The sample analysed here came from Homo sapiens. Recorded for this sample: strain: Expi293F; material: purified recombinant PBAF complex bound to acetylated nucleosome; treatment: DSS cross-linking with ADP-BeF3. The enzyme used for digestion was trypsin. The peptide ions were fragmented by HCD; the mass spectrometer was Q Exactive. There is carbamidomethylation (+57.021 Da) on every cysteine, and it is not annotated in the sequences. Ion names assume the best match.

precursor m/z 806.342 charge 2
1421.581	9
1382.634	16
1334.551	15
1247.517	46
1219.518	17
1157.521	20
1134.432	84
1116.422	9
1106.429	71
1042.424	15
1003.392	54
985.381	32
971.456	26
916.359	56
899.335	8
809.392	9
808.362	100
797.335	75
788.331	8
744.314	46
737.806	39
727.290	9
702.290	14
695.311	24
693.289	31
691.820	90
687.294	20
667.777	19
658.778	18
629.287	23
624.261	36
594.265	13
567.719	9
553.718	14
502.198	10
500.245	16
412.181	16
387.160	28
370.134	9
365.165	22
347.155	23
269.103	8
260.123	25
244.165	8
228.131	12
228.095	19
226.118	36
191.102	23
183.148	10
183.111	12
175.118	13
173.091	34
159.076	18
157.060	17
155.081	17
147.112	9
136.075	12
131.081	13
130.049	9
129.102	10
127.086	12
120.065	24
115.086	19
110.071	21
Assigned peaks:
y1	120.065
int. SA-28	131.081
int. SA	159.076
y2-18	173.091
y2	191.102
y3-18	260.123
y4-18	347.155
y4	365.165
b3-17	370.134
b3	387.160
b4	500.245
b9(2+)	502.198
b10(2+)	567.719
b11(2+)	624.261
b5	629.287
b12-18(2+)	658.778
b12(2+)	667.777
b13-18(2+)	702.290
b6-17	727.290
b14-18(2+)	737.806
b6	744.314
p-18(2+)	797.335
b8-17	899.335
b8	916.359
b9-18	985.381
b9	1003.392
b10-18	1116.422
b10	1134.432
a11	1219.518
b11	1247.517
b12	1334.551
b13	1421.581
Candidates, best first:
- RDDIEDGDSMISSAT: 99%
Modifications: none; Elemental formula: C62H102N18O30S; Calculated mass: 1610.6730 Da; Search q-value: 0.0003; Protein: Protein polybromo-1 (PBRM1, Q86U86); Location: 490-504; Observed mass: 1610.669 Da; Termini: one end was not made by the enzyme